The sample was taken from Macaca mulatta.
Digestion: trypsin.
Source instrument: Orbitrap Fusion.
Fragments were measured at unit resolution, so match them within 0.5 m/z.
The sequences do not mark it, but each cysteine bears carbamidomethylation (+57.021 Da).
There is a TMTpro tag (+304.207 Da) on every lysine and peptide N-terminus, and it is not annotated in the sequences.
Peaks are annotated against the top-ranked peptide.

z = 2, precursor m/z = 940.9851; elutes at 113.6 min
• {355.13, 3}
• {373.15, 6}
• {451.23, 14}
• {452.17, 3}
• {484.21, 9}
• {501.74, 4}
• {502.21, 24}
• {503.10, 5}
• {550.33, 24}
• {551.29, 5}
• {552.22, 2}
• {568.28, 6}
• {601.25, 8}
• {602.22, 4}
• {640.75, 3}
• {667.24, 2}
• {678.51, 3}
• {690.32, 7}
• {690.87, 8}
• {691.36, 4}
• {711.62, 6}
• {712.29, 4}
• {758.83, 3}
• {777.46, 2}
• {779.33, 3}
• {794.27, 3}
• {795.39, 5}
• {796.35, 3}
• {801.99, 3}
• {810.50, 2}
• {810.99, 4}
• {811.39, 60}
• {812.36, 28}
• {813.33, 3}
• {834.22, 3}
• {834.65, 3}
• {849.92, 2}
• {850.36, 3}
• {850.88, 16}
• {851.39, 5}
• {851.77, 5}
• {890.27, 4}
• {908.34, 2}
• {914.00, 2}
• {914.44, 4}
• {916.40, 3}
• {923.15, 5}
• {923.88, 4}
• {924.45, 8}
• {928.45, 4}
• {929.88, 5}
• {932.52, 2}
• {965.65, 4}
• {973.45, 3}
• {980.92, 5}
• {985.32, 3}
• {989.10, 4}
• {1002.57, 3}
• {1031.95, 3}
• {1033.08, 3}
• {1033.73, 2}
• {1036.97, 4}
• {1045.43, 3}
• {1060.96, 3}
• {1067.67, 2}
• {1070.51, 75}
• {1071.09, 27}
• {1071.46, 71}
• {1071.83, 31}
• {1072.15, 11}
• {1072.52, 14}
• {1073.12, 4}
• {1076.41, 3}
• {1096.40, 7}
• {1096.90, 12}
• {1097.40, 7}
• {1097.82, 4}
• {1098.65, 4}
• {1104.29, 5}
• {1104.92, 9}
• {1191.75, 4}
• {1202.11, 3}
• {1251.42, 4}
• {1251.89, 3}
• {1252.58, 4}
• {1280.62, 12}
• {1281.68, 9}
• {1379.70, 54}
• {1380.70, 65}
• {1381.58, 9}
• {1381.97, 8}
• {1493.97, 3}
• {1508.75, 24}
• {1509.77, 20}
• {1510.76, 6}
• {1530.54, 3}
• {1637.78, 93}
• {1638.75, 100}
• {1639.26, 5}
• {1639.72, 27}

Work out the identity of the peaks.
355.13 → y3-H2O
373.15 → y3
484.21 → y4-H2O
502.21 → y4
503.10 → y4 M+1
601.25 → y5
602.22 → y5 M+1
777.46 → b4-H2O
795.39 → b4
796.35 → b4 M+1
811.39 → y7
812.36 → y7 M+1
914.44 → a5
924.45 → b5-H2O
1070.51 → b6
1280.62 → b8
1281.68 → b8 M+1
1379.70 → b9
1508.75 → b10
1509.77 → b10 M+1
1637.78 → b11
1638.75 → b11 M+1

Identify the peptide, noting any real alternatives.
VFDEFQPLVEEPQ
Assignment confidence: 99%

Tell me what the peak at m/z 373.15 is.
What appears at m/z 373.15 is y3, namely the last 3 residues (EPQ), charge 1+.

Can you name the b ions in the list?
b4, b6, b8, b9, b10 and b11.

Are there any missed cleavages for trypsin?
It has none.

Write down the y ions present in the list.
y3, y4, y5 and y7.